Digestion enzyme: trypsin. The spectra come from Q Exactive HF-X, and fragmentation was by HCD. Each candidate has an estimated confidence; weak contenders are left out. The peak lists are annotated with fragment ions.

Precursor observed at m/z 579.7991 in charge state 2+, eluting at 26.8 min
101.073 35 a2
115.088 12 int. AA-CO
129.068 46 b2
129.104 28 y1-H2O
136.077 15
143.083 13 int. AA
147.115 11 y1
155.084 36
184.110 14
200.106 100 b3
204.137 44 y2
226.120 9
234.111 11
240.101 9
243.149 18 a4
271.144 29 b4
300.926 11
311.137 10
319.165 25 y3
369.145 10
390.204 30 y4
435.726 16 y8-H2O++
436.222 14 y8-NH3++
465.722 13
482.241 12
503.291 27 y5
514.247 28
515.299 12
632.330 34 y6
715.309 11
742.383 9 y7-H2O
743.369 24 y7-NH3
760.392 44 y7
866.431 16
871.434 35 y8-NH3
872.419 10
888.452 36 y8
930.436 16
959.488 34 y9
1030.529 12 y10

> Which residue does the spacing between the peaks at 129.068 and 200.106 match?
Measured gap 71.038 versus residue mass 71.037: a match to alanine (A).

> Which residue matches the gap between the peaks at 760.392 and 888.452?
Gap of 128.060 observed, consistent with residue mass 128.059 for glutamine (Q).

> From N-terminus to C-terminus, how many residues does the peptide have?
It contains 12 residues.

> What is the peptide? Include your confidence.
GAAAQQELADGK
Match confidence: very high, 99%

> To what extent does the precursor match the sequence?
Calculated m/z 579.7911 implies an error of +13.8 ppm.